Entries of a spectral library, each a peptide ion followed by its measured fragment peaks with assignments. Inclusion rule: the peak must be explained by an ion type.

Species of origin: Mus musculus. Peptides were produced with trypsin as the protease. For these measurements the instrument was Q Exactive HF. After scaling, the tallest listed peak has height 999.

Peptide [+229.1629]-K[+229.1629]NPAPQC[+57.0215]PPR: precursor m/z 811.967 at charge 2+
112.087	105 imm R-NH3
175.119	244 y1
226.119	109 internal PQ
230.170	999 cleaved tag
255.145	252 y2-NH3
272.172	65 y2
352.198	525 y3-NH3
369.225	320 y3
386.149	153 internal PQC[+57.0215]
512.229	60 y4-NH3
529.257	103 y4
547.841	125 b6^2
559.434	254 a1
587.429	397 b1
627.857	144 b7^2
673.476	132 a2
701.472	525 b2
737.341	80 y6-NH3
754.368	261 y6
798.524	120 b3
803.452	68 prec-NH3^2
803.954	85 prec-NH3^2 M+1
841.567	201 a4
869.563	314 b4
922.458	471 y8
1019.478	112 y9-NH3
1036.501	241 y9
1094.674	90 b6
ID confidence: near certain, 99%

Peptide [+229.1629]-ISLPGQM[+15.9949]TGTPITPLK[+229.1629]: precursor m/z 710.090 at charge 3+
101.072	55 imm Q
155.082	37 internal PG
159.077	56 internal TG
183.149	434 internal LP-CO
211.145	228 internal LP
215.139	72 internal IT
230.171	659 cleaved tag
231.080	44 internal M[+15.9949]T-H2O
249.090	52 internal M[+15.9949]T
283.140	172 internal PGQ
293.710	83 y3^2
294.182	48 internal TPI-H2O
312.192	149 internal TPI
315.260	94 a1
343.255	179 b1
376.276	611 y1
402.292	45 a2
412.276	43 b2-H2O
430.176	35 internal PGQM[+15.9949]
430.287	497 b2
489.361	182 y2
515.377	199 a3
525.361	147 b3-H2O
543.372	897 b3
586.414	999 y3
669.450	47 y4-H2O
687.462	386 y4
697.446	194 b5
797.512	96 a6
800.546	81 y5
825.505	297 b6
897.600	222 y6
908.544	47 b7-CH4SO
ID confidence: near certain, 99%

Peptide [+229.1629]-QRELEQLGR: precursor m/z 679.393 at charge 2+
101.072	106 imm Q
112.087	232 imm R-NH3
158.093	312 y1-NH3
175.119	999 y1
215.114	93 y2-NH3
230.170	873 cleaved tag
232.141	72 y2
330.234	86 a1
358.229	226 b1
443.254	125 b5^2
473.283	171 y4
507.283	173 b6^2
602.328	74 y5
626.347	213 b3-NH3
670.879	771 prec-NH3^2
715.410	110 y6
739.432	122 b4-NH3
844.454	96 y7
857.509	75 a5
868.474	187 b5-NH3
885.501	175 b5
996.534	114 b6-NH3
1013.558	100 b6
ID confidence: near certain, 99%

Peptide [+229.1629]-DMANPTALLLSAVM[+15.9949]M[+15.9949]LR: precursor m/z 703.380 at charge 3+
175.119	166 y1
230.170	270 cleaved tag
288.204	57 y2
345.198	74 b1
476.238	102 b2
518.275	62 y4-CH4SO
547.276	227 b3
617.345	70 y5-CH4SO
633.323	59 a4
661.319	999 b4
688.382	68 y6-CH4SO
775.414	203 y7-CH4SO
831.427	63 a6
839.412	25 y7
841.405	106 b6-H2O
859.421	106 b6
888.500	127 y8-CH4SO
912.443	82 b7-H2O
930.455	274 b7
1043.542	112 b8
ID confidence: near certain, 99%